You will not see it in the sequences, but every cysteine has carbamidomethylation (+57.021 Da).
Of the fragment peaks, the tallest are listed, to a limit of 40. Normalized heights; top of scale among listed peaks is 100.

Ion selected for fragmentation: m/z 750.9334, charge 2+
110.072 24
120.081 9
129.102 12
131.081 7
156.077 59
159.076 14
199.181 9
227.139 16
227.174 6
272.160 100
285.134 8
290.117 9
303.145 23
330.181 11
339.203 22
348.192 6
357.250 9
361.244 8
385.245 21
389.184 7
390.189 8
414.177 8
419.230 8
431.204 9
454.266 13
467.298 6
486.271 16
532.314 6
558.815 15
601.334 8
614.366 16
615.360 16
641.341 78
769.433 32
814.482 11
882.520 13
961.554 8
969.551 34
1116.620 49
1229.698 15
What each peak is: 110.072 = immonium H, 120.081 = immonium F, 131.081 = a2, 156.077 = y1, 159.076 = b2, 199.181 = int II-CO, 227.174 = int II, 272.160 = b3, 285.134 = y2-H2O, 303.145 = y2, 330.181 = int IFS-H2O, 339.203 = int PLQ, 348.192 = int IFS, 357.250 = a4, 385.245 = b4, 414.177 = y3-NH3, 431.204 = y3, 467.298 = int KPLQ, 486.271 = int PLQF, 532.314 = b5, 558.815 = y9(2+), 601.334 = b6-H2O, 615.360 = y10(2+), 641.341 = y5, 769.433 = y6, 882.520 = y7, 969.551 = y8, 1116.620 = y9, 1229.698 = y10
Best hit: SAIIFSIKPLQFH (99%)
Mods: none | Elemental formula: C73H113N17O17 | Theoretical neutral mass: 1499.8500 Da | Precursor error: +1.5 ppm | Cleavages seen: 10 of 12 | Taxon: Homo sapiens | Neutral mass: 1499.852 Da | Stretches of unproven order: S1-A2, P9-L10

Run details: Species of origin: Homo sapiens. Fragmentation: HCD.